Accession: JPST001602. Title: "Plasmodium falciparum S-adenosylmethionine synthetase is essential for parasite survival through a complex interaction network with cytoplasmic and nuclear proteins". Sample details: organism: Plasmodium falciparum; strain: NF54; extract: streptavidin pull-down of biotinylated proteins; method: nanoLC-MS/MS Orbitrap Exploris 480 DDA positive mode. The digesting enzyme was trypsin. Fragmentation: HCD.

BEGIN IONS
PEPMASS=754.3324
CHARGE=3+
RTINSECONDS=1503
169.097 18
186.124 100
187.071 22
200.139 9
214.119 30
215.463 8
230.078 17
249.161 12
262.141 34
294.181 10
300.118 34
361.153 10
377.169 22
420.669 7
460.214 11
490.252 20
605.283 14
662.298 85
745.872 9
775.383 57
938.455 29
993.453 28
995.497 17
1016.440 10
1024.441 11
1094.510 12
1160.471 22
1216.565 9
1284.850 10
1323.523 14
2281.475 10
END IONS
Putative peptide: NVNDSKEEEDYYIGDIDDK
Match probability: 99%
Modifications: none
Calculated monoisotopic mass: 2259.9655 Da
Backbone bonds with an ion: 9 of 18
Order not shown by the fragments: N1-V2, N3-D10, D18-K19
Ion assignments:
- a(2), 186.124
- y(6), 662.298
- y(7), 775.383
- y(2), 262.141
- b(2), 214.119
- y(8), 938.455
- b(10), 1160.471
- y(3), 377.169
- y(4), 490.252
- ND internal, 230.078
- b(11), 1323.523
- y(5), 605.283
- y(17)++, 1024.441